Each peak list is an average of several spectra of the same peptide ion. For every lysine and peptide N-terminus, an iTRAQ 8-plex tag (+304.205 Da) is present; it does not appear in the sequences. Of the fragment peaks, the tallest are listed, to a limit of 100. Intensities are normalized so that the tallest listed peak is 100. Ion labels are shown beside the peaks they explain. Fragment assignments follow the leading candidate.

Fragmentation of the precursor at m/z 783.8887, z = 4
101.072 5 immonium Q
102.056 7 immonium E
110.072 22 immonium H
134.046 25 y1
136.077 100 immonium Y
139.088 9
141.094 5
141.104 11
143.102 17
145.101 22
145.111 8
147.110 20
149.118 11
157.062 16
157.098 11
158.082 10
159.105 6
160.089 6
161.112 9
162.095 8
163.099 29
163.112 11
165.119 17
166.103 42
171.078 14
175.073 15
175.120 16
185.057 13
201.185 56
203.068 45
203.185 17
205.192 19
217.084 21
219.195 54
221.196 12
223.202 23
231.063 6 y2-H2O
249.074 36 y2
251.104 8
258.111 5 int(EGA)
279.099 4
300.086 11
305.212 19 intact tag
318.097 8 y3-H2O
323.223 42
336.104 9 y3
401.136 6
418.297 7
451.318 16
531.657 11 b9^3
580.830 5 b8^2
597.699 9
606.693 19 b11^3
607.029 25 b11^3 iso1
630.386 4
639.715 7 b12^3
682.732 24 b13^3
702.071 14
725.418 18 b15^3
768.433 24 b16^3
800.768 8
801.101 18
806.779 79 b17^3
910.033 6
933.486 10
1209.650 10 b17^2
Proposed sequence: RFHTLSGGKPQVEGAEDYTDSDD
Certainty: 99%
Next best: none in contention
Formula: C120[13C]14H206N36[15N]2O48; Theoretical neutral mass: 3131.5257 Da; Share of listed intensity explained: 39%; Bonds covered: 11 of 22; Source protein: Macrodomain Ori protein (maoP, P0ADN2); Residues: 90-112; Residues the ladder does not order: R1-G8, P10-Q11, G14-A15, Y18-D20

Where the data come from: Sampled organism(s): Escherichia coli. MS/MS fragmentation: HCD.